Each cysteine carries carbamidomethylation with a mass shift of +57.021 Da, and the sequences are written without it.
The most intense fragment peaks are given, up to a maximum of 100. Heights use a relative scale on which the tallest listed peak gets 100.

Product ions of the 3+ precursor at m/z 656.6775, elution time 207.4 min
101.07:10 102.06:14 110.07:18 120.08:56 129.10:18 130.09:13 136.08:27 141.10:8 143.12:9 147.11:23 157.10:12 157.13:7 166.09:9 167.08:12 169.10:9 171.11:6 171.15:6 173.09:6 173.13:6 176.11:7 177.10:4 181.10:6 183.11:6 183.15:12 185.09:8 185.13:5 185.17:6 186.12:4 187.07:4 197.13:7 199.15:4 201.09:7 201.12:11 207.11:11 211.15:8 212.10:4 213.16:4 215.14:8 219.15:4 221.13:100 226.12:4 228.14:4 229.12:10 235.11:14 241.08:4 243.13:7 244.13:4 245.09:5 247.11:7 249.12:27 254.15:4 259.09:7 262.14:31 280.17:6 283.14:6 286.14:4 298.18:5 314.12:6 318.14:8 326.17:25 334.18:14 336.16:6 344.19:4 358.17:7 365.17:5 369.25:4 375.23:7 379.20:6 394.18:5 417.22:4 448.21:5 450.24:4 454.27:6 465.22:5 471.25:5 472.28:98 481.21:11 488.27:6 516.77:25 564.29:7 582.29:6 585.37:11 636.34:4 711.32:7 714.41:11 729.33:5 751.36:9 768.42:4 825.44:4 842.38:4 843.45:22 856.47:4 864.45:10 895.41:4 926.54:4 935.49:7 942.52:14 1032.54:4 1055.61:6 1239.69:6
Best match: TFSFVM(ox)PSLVEEIPLDK - very high
Modified residues: oxidation on M6; Elemental formula: C91H142N18O28S; Precursor mass error: +7.4 ppm; Explained intensity: 69%
Matched peaks: 102.06 [E immonium], 120.08 [F immonium], 129.10 [y1-H2O], 130.09 [y1-NH3], 147.11 [y1], 157.10 [int(PS-CO)], 167.08 [int(PS-H2O)], 173.13 [int(SL-CO)], 183.11 [int(SL-H2O)], 183.15 [int(IP-CO)], 185.09 [int(PS)], 185.17 [int(LV-CO)], 201.12 [int(SL)], 207.11 [int(FS-CO)], 211.15 [int(IP)], 213.16 [int(LV)], 215.14 [int(EI-CO)], 221.13 [a2], 229.12 [int(VE)], 235.11 [int(FS)], 241.08 [int(EE-H2O)], 243.13 [int(EI)], 244.13 [y2-H2O], 245.09 [int(M(ox)P)], 249.12 [b2], 259.09 [int(EE)], 262.14 [y2], 280.17 [int(PSL-H2O)], 298.18 [int(PSL)], 318.14 [b3-H2O], 326.17 [int(PLD)], 334.18 [int(SFV)], 336.16 [b3], 375.23 [y3], 394.18 [int(FVM(ox))], 454.27 [y4-H2O], 465.22 [b4-H2O], 472.28 [y4], 481.21 [int(SFVM(ox))], 564.29 [b5-H2O], 582.29 [b5], 585.37 [y5], 711.32 [b6-H2O], 714.41 [y6], 729.33 [b6], 825.44 [y7-H2O], 843.45 [y7], 895.41 [b8-H2O], 942.52 [y8], 1055.61 [y9], 1239.69 [y11]

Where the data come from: Organism of origin: Homo sapiens. The sample: method: Q Exactive, LC-MS/MS. For digestion, trypsin was used. Frag. method: HCD.